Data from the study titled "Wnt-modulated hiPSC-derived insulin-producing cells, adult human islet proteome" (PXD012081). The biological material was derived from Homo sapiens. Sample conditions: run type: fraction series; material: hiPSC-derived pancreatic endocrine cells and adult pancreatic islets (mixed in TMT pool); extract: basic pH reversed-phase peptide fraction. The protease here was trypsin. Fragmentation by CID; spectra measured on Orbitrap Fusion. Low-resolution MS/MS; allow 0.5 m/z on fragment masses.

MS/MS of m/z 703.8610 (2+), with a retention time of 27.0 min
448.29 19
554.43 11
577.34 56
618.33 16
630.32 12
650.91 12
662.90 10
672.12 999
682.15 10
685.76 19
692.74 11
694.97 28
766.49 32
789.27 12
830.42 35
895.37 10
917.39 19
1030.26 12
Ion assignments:
y5	577.34
b6	830.42
p-H2O²⁺	694.97
Candidate peptides: {"[TMT6plex]-M[Oxidation]LGAPDESSVR": "highly likely, 90%"}
Elemental formula: C55[13C]4H100N15[15N]O21S; Calculated monoisotopic mass: 1405.7074 Da; Share of listed intensity explained: 9%; Cleavages seen: 1 of 10; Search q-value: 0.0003; Protein's organism: Homo sapiens